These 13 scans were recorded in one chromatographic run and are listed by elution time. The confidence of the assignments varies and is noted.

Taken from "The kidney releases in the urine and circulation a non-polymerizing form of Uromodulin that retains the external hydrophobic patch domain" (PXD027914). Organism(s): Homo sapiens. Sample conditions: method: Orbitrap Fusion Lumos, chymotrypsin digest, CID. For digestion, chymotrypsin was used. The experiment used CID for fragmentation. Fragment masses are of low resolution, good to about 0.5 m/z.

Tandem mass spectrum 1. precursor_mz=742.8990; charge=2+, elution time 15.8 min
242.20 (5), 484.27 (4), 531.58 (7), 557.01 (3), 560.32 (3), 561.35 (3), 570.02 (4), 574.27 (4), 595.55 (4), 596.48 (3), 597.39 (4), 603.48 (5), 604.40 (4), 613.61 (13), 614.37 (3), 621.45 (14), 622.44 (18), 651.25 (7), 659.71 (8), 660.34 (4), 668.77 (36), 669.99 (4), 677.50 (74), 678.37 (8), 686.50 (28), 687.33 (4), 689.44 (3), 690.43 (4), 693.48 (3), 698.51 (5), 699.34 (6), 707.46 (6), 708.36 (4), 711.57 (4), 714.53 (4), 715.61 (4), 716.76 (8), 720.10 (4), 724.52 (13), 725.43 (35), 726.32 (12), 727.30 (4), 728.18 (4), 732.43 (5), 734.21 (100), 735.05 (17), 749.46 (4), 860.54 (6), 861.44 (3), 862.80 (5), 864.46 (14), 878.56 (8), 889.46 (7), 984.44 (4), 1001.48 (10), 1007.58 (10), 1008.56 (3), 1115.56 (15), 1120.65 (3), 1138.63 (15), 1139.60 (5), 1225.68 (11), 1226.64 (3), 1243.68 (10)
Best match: LKKNHKEEMSQL, probability 99%
Modified residues: none
Bond coverage: 10 of 11
Precursor neutral mass: 1483.783 Da
Ions assigned: 484.27 [b4]; 603.48 [b5-H2O]; 613.61 [b10 2+ or y10-H2O 2+]; 621.45 [b5]; 622.44 [y10 2+]; 677.50 [b11 2+ or y11-H2O 2+]; 686.50 [y11 2+]; 732.43 [b6-NH3]; 734.21 [p-H2O 2+]; 749.46 [b6]; 860.54 [b7-H2O]; 864.46 [y7]; 878.56 [b7]; 984.44 [y8-NH3]; 1001.48 [y8]; 1007.58 [b8]; 1008.56 [b8 isotope]; 1115.56 [y9]; 1120.65 [b9-H2O]; 1138.63 [b9]; 1139.60 [b9 isotope]; 1225.68 [b10]; 1243.68 [y10]

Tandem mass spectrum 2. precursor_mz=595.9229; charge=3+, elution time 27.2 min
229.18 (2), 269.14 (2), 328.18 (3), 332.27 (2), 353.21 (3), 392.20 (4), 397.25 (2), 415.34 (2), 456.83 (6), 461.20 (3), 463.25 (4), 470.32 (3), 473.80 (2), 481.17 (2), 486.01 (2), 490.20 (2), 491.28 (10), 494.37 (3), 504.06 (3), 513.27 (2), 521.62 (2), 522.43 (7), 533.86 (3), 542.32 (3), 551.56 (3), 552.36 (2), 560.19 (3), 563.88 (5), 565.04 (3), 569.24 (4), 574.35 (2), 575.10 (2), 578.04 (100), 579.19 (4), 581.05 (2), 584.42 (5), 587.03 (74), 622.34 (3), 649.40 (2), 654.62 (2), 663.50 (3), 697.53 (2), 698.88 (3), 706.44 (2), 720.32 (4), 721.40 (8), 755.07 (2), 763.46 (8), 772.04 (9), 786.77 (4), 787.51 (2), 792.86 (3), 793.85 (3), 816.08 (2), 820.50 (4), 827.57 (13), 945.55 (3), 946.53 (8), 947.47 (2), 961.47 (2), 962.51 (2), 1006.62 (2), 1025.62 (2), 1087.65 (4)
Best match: NEMRDQYEQMAEKN, probability 90%
Modified residues: none
Bond coverage: 4 of 13
Precursor neutral mass: 1784.747 Da
Ions assigned: 461.20 [y4]; 533.86 [b8 2+]; 574.35 [y5-H2O]; 663.50 [b10 2+]; 698.88 [b11 2+]; 720.32 [y6]; 772.04 [y12 2+]; 827.57 [b13 2+ or y13-H2O 2+]

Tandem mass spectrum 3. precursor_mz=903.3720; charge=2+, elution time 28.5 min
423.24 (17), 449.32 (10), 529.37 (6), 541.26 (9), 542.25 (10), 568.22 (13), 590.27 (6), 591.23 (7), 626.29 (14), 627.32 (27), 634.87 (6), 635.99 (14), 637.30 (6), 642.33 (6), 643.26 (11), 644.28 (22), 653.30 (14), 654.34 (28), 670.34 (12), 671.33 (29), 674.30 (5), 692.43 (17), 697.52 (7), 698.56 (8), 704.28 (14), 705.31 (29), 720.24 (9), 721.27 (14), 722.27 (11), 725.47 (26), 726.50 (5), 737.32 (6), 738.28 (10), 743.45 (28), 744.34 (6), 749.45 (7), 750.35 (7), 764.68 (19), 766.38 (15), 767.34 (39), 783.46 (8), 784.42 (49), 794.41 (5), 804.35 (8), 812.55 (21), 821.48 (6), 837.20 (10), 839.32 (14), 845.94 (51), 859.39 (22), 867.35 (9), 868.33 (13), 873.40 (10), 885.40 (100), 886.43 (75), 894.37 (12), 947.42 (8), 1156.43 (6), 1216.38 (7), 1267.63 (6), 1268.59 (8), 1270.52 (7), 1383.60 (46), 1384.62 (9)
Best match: DC(cam)RPSQDC(cam)HNLPGSY, probability 99%
Modified residues: carbamidomethylation on C2 and carbamidomethylation on C8
Bond coverage: 6 of 14
Precursor neutral mass: 1804.729 Da
Ions assigned: 423.24 [y4]; 529.37 [b4]; 635.99 [b10 2+]; 692.43 [b11 2+]; 845.94 [y14 2+]; 859.39 [b7]; 894.37 [p-H2O 2+]; 947.42 [y8]; 1156.43 [b9]; 1270.52 [b10]; 1383.60 [b11]; 1384.62 [b11 isotope]

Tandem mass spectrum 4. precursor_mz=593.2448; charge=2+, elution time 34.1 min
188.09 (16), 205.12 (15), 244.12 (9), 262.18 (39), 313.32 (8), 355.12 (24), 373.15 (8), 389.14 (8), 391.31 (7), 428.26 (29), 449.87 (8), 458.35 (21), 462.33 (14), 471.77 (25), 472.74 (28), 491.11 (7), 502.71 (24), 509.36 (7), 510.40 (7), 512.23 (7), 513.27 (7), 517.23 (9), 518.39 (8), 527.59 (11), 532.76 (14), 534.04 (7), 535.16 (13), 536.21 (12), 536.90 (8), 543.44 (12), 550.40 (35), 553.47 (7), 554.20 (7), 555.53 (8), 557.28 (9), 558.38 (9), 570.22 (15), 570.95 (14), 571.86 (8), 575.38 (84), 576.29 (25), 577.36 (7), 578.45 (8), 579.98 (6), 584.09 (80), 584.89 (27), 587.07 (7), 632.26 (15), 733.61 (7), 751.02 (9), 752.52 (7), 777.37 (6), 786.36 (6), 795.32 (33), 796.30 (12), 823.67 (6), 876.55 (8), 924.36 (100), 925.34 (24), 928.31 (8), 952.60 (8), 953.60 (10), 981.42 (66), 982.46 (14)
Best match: TRDGSDYEGW, probability 99%
Modified residues: none
Bond coverage: 6 of 9
Precursor neutral mass: 1184.475 Da
Ions assigned: 188.09 [y1-NH3]; 205.12 [y1]; 244.12 [y2-H2O]; 262.18 [y2]; 355.12 [b3-H2O]; 391.31 [y3]; 517.23 [b5]; 554.20 [y4]; 584.09 [p-H2O 2+]; 632.26 [b6]; 777.37 [b7-H2O]; 795.32 [b7]; 796.30 [b7 isotope]; 924.36 [b8]; 925.34 [b8 isotope]; 928.31 [y8]; 981.42 [b9]; 982.46 [b9 isotope]

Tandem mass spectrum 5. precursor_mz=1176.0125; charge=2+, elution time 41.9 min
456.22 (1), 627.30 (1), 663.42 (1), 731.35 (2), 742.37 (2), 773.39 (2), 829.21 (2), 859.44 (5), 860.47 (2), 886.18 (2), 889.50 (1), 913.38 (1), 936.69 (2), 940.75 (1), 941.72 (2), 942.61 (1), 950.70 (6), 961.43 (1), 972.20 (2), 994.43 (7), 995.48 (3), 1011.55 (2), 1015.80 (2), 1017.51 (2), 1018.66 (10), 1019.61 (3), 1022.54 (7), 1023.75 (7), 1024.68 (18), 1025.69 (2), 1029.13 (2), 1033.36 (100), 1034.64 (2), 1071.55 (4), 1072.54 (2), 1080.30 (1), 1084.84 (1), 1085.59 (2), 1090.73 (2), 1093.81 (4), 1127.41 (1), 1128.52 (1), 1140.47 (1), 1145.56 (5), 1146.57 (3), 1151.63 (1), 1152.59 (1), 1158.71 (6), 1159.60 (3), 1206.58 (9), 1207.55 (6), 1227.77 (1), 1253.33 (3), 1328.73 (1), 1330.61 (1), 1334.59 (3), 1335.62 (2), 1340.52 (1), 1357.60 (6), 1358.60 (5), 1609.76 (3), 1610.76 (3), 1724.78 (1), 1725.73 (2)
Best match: NGDPKDDFQKPN(deam)GSQAGNANEF, probability 95%
Modified residues: deamidation on N12
Bond coverage: 6 of 21
Precursor neutral mass: 2350.010 Da
Ions assigned: 742.37 [b7]; 994.43 [y10]; 995.48 [y10 isotope]; 1017.51 [b9]; 1029.13 [b20 2+]; 1033.36 [y19 2+]; 1145.56 [b10]; 1146.57 [b10 isotope]; 1206.58 [y12]; 1207.55 [y12 isotope]; 1334.59 [y13]; 1335.62 [y13 isotope]; 1357.60 [b12]; 1358.60 [b12 isotope]; 1609.76 [y15]; 1610.76 [y15 isotope]

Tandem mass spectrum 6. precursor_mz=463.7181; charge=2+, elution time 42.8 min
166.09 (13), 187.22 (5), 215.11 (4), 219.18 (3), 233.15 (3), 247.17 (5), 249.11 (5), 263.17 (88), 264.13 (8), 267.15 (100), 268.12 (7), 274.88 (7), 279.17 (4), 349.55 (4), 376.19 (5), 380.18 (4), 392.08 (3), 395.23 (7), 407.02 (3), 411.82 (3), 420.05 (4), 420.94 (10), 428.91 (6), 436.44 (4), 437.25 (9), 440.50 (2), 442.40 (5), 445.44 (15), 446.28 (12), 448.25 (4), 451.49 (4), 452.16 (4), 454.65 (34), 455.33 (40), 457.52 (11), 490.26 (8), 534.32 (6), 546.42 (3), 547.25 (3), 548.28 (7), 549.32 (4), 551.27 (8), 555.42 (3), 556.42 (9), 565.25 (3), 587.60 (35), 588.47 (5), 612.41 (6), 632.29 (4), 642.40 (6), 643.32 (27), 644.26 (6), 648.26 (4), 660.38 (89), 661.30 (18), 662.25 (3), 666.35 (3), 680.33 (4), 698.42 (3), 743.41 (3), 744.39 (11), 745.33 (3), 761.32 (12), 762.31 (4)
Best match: VFENGITM(ox), probability 99%
Modified residues: oxidation on M8
Bond coverage: 6 of 7
Precursor neutral mass: 925.422 Da
Ions assigned: 166.09 [y1]; 219.18 [a2]; 247.17 [b2]; 249.11 [y2-H2O]; 267.15 [y2]; 376.19 [b3]; 380.18 [y3]; 437.25 [y4]; 454.65 [p-H2O 2+]; 490.26 [b4]; 547.25 [b5]; 551.27 [y5]; 642.40 [b6-H2O]; 643.32 [b6-NH3]; 644.26 [b6-NH3 isotope]; 660.38 [b6]; 661.30 [b6 isotope]; 680.33 [y6]; 743.41 [b7-H2O]; 744.39 [b7-NH3]; 745.33 [b7-NH3 isotope]; 761.32 [b7]; 762.31 [b7 isotope]

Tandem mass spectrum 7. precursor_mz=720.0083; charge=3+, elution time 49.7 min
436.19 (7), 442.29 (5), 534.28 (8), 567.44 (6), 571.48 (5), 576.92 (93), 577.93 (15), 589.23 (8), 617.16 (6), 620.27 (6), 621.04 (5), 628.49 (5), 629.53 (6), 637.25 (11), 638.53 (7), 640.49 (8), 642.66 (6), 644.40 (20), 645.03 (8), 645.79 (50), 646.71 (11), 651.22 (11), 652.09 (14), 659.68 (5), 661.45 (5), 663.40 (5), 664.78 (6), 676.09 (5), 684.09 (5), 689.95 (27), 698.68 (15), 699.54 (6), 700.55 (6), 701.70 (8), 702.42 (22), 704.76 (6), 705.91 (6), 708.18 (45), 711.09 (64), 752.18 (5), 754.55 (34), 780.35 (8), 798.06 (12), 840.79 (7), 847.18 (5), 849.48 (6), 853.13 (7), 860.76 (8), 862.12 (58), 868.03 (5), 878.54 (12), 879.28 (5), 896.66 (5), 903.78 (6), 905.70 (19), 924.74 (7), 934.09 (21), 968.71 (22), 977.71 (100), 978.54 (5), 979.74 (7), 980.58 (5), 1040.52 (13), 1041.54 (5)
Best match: C(cam)ARGNVLGNTHVVESQSGSW, probability 90%
Modified residues: carbamidomethylation on C1
Bond coverage: 8 of 19
Precursor neutral mass: 2157.003 Da
Ions assigned: 436.19 [y4]; 640.49 [b12 2+]; 651.22 [y6]; 652.09 [b19 3+]; 689.95 [b13 2+]; 754.55 [b14 2+]; 780.35 [y7]; 798.06 [b15 2+]; 862.12 [b16 2+]; 879.28 [y8]; 905.70 [b17 2+]; 934.09 [b18 2+]; 968.71 [b19-H2O 2+]; 977.71 [b19 2+]

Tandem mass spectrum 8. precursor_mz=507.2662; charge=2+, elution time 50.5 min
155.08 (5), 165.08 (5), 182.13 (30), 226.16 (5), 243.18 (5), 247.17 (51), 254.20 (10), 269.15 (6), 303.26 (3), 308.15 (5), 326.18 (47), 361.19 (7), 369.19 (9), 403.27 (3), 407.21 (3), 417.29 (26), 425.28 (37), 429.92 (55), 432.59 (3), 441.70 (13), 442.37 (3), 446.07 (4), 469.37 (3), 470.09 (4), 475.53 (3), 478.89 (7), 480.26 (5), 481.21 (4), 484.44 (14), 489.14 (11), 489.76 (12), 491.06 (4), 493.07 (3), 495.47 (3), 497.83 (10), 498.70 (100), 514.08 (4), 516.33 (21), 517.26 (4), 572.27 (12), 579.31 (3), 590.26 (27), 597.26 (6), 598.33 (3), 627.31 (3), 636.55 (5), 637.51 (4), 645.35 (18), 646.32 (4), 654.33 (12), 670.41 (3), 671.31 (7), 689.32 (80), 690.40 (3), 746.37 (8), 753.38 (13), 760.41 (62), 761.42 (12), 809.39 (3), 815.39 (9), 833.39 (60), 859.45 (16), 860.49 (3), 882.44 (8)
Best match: GPVDEVREL, probability 99%
Modified residues: none
Bond coverage: 8 of 8
Precursor neutral mass: 1012.518 Da
Ions assigned: 155.08 [b2]; 226.16 [a3]; 243.18 [y2-H2O]; 254.20 [b3]; 369.19 [b4]; 417.29 [y3]; 441.70 [b8 2+]; 478.89 [y8 2+]; 480.26 [b5-H2O]; 498.70 [p-H2O 2+]; 516.33 [y4]; 517.26 [y4 isotope]; 579.31 [b6-H2O]; 597.26 [b6]; 627.31 [y5-H2O]; 645.35 [y5]; 646.32 [y5 isotope]; 753.38 [b7]; 760.41 [y6]; 761.42 [y6 isotope]; 859.45 [y7]; 860.49 [y7 isotope]; 882.44 [b8]

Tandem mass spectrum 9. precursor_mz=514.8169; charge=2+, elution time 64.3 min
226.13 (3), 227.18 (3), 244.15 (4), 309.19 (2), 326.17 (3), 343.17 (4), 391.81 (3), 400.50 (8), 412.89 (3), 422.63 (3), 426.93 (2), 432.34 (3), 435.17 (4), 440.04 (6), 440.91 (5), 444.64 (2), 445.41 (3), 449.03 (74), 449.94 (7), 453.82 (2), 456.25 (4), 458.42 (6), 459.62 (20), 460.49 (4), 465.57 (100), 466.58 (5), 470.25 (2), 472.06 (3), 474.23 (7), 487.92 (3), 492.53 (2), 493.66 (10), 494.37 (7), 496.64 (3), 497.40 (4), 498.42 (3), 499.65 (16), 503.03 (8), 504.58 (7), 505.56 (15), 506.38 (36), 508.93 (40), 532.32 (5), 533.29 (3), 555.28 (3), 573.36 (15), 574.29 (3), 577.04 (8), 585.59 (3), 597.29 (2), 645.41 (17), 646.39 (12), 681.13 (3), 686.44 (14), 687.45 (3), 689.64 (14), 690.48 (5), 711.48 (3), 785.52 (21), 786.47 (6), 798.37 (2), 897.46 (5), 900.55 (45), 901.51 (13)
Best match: KDVLVRWL, probability 99%
Modified residues: none
Bond coverage: 7 of 7
Precursor neutral mass: 1027.619 Da
Ions assigned: 226.13 [b2-H2O]; 244.15 [b2]; 326.17 [b3-NH3]; 343.17 [b3]; 474.23 [y3]; 573.36 [y4]; 574.29 [y4 isotope]; 686.44 [y5]; 687.45 [y5 isotope]; 711.48 [b6]; 785.52 [y6]; 786.47 [y6 isotope]; 897.46 [b7]; 900.55 [y7]; 901.51 [y7 isotope]

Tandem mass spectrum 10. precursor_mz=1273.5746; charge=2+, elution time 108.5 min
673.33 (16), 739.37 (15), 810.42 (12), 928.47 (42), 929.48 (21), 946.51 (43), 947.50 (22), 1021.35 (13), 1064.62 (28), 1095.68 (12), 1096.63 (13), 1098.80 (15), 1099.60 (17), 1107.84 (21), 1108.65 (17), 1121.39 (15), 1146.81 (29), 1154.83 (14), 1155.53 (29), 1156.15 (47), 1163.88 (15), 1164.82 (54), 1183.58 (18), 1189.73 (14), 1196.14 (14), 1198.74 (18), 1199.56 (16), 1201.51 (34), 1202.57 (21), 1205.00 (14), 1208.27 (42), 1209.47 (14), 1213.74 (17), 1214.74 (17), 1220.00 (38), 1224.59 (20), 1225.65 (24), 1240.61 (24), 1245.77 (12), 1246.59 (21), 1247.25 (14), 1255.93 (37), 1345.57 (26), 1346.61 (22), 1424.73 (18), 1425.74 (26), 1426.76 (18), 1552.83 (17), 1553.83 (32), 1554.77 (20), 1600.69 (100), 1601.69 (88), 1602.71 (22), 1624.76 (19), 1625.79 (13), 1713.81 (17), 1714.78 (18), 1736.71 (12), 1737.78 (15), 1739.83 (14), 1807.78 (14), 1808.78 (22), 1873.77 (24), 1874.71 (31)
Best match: SQTVSAVC(cam)LPSASDDFAAGTTC(cam)VTT, probability 90%
Modified residues: carbamidomethylation on C8 and carbamidomethylation on C22
Bond coverage: 6 of 24
Precursor neutral mass: 2545.135 Da
Ions assigned: 673.33 [b7]; 739.37 [y7]; 810.42 [y8]; 928.47 [b9-H2O]; 946.51 [b9]; 947.50 [b9 isotope]; 1183.58 [b12-H2O]; 1201.51 [b12]; 1202.57 [b12 isotope]; 1345.57 [y13]; 1346.61 [y13 isotope]; 1600.69 [y16]; 1601.69 [y16 isotope]; 1713.81 [y17]; 1714.78 [y17 isotope]; 1736.71 [b17]; 1737.78 [b17 isotope]; 1807.78 [b18]; 1873.77 [y18]; 1874.71 [y18 isotope]

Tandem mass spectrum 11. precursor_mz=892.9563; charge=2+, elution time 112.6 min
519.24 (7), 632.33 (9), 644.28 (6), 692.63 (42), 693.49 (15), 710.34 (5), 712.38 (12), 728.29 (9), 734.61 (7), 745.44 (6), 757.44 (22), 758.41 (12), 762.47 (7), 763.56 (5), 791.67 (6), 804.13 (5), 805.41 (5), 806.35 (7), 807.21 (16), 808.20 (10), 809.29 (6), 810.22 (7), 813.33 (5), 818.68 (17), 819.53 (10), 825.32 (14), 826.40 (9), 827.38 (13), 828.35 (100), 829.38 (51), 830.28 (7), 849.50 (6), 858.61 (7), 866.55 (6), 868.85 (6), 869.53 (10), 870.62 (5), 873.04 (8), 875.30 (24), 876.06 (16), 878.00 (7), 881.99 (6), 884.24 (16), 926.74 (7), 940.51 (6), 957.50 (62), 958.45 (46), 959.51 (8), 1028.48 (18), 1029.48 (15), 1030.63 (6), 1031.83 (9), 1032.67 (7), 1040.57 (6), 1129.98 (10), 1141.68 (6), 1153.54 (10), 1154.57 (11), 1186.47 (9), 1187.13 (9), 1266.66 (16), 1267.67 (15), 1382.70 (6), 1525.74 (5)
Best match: RVN(deam)GTDLAPDLLN(deam)GSQL, probability 90%
Modified residues: deamidation on N3 and deamidation on N13
Bond coverage: 8 of 16
Precursor neutral mass: 1783.898 Da
Ions assigned: 519.24 [y5]; 632.33 [y6]; 644.28 [b6]; 728.29 [y7-NH3]; 745.44 [y7]; 757.44 [b7]; 758.41 [b7 isotope]; 827.38 [b16 2+]; 828.35 [b8]; 829.38 [b8 isotope]; 884.24 [p-H2O 2+]; 940.51 [y9-NH3]; 957.50 [y9]; 958.45 [y9 isotope]; 1028.48 [y10]; 1029.48 [y10 isotope]; 1040.57 [b10]; 1141.68 [y11]; 1153.54 [b11]; 1266.66 [b12]; 1267.67 [b12 isotope]; 1525.74 [b15]

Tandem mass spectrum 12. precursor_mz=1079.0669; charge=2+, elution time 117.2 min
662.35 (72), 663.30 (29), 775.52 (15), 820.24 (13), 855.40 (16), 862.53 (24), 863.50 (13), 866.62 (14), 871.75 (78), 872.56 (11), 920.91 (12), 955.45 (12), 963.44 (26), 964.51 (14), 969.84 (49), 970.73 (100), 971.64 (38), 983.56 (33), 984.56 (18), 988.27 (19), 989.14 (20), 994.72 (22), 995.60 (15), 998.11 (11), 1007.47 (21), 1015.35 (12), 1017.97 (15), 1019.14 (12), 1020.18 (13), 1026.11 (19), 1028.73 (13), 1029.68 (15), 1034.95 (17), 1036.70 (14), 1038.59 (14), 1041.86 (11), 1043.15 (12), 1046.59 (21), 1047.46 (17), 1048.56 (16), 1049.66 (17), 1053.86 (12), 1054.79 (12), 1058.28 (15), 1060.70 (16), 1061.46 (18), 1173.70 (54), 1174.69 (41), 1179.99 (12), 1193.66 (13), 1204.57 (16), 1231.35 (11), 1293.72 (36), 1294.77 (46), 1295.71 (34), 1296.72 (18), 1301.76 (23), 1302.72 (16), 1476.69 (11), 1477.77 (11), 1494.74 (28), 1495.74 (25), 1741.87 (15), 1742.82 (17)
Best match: VTDVPDDIQPITSLPGVARY at M+1, probability 99%
Modified residues: none
Bond coverage: 7 of 19
Precursor neutral mass: 2156.119 Da (M+1 peak)
Ions assigned: 662.35 [y6]; 663.30 [y6 isotope]; 775.52 [y7]; 855.40 [b8]; 862.53 [y8]; 863.50 [y8 isotope]; 871.75 [y16 2+]; 955.45 [a9]; 963.44 [y9]; 964.51 [y9 isotope]; 983.56 [b9]; 984.56 [b9 isotope]; 1173.70 [y11]; 1174.69 [y11 isotope]; 1193.66 [b11]; 1294.77 [b12]; 1295.71 [b12 isotope]; 1301.76 [y12]; 1302.72 [y12 isotope]; 1476.69 [b14-H2O]; 1477.77 [b14-NH3]; 1494.74 [b14]; 1495.74 [b14 isotope]; 1741.87 [y16]; 1742.82 [y16 isotope]

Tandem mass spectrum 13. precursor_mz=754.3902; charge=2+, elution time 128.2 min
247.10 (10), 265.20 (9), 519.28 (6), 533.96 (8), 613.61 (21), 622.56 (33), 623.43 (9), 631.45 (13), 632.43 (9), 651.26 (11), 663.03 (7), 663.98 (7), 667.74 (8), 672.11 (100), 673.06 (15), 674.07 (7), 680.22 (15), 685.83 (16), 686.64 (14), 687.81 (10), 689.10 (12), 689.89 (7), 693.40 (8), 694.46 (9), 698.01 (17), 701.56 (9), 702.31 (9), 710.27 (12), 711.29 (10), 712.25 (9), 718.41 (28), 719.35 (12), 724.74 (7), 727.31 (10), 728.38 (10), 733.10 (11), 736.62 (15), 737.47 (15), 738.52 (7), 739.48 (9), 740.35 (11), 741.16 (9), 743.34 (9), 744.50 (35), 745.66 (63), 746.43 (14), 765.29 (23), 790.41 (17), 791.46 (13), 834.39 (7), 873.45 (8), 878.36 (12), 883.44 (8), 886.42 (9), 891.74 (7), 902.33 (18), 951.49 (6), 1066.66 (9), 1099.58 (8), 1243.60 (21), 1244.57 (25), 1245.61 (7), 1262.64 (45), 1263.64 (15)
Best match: YIPENTPIDTVVF, probability 60% / anything else, probability 40%
Precursor neutral mass: 1506.766 Da
Ions assigned: 247.10 [y2-H2O]; 265.20 [y2]; 693.40 [y6]; 718.41 [b6]; 719.35 [b6 isotope]; 745.66 [p-H2O 2+]; 790.41 [y7]; 873.45 [y8-H2O]; 1243.60 [b11]